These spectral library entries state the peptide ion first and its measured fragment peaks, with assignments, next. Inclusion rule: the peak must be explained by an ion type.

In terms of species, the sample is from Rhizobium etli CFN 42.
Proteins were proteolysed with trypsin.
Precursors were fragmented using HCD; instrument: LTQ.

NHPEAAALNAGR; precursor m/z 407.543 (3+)
m/z 110.072; abundance 297; assignment imm(H)
m/z 158.093; abundance 240; assignment y1-NH3
m/z 175.120; abundance 590; assignment y1
m/z 186.088; abundance 330; assignment internal NA
m/z 215.114; abundance 87; assignment y2-NH3
m/z 232.141; abundance 140; assignment y2
m/z 235.083; abundance 136; assignment b2-NH3
m/z 252.110; abundance 460; assignment b2
m/z 286.152; abundance 64; assignment y3-NH3
m/z 298.141; abundance 89; assignment internal PEA
m/z 303.178; abundance 321; assignment y3
m/z 369.177; abundance 70; assignment internal PEAA
m/z 400.195; abundance 254; assignment y4-NH3
m/z 417.222; abundance 999; assignment y4
m/z 478.207; abundance 121; assignment b4
m/z 513.278; abundance 89; assignment y5-NH3
m/z 530.306; abundance 365; assignment y5
m/z 549.243; abundance 350; assignment b5
m/z 601.344; abundance 199; assignment y6
m/z 620.280; abundance 478; assignment b6
m/z 663.322; abundance 81; assignment a7
m/z 691.318; abundance 480; assignment b7
Confidence in the match: almost certain

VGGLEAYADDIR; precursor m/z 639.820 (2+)
m/z 136.076; abundance 63; assignment imm(Y)
m/z 143.118; abundance 122; assignment internal GL-CO
m/z 157.098; abundance 103; assignment b2
m/z 171.113; abundance 75; assignment internal GL
m/z 175.119; abundance 114; assignment y1
m/z 207.113; abundance 118; assignment internal AY-CO
m/z 214.119; abundance 378; assignment b3
m/z 228.135; abundance 91; assignment internal GGL
m/z 235.108; abundance 157; assignment internal AY
m/z 243.135; abundance 70; assignment internal LE
m/z 288.204; abundance 603; assignment y2
m/z 299.208; abundance 401; assignment a4
m/z 300.156; abundance 56; assignment internal GLE
m/z 306.145; abundance 318; assignment internal AYA
m/z 327.203; abundance 84; assignment b4
m/z 357.178; abundance 132; assignment internal GGLE
m/z 403.231; abundance 132; assignment y3
m/z 518.258; abundance 106; assignment y4
m/z 589.295; abundance 377; assignment y5
m/z 752.359; abundance 750; assignment y6
m/z 823.396; abundance 999; assignment y7
m/z 934.428; abundance 127; assignment y8-H2O
m/z 952.439; abundance 969; assignment y8
m/z 1065.521; abundance 78; assignment y9
m/z 1122.545; abundance 155; assignment y10
m/z 1179.566; abundance 316; assignment y11
Confidence in the match: almost certain

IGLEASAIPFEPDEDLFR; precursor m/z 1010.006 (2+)
m/z 143.119; abundance 25; assignment a2
m/z 171.114; abundance 45; assignment b2
m/z 175.120; abundance 50; assignment y1
m/z 243.135; abundance 19; assignment internal LE
m/z 284.198; abundance 27; assignment b3
m/z 300.156; abundance 36; assignment internal GLE
m/z 343.199; abundance 24; assignment internal ASAI
m/z 371.194; abundance 58; assignment internal GLEA
m/z 413.240; abundance 27; assignment b4
m/z 435.273; abundance 75; assignment y3
m/z 456.283; abundance 18; assignment a5
m/z 484.278; abundance 24; assignment b5
m/z 550.301; abundance 26; assignment y4
m/z 553.300; abundance 56; assignment b6-H2O
m/z 571.312; abundance 17; assignment b6
m/z 614.354; abundance 29; assignment a7
m/z 624.337; abundance 76; assignment b7-H2O
m/z 642.348; abundance 100; assignment b7
m/z 679.344; abundance 79; assignment y5
m/z 755.432; abundance 18; assignment b8
m/z 891.424; abundance 153; assignment y7
m/z 1020.465; abundance 19; assignment y8
m/z 1167.535; abundance 27; assignment y9
m/z 1247.568; abundance 25; assignment y10-NH3
m/z 1264.589; abundance 999; assignment y10
m/z 1377.674; abundance 101; assignment y11
m/z 1448.711; abundance 50; assignment y12
m/z 1535.745; abundance 58; assignment y13
m/z 1606.781; abundance 27; assignment y14
Confidence in the match: almost certain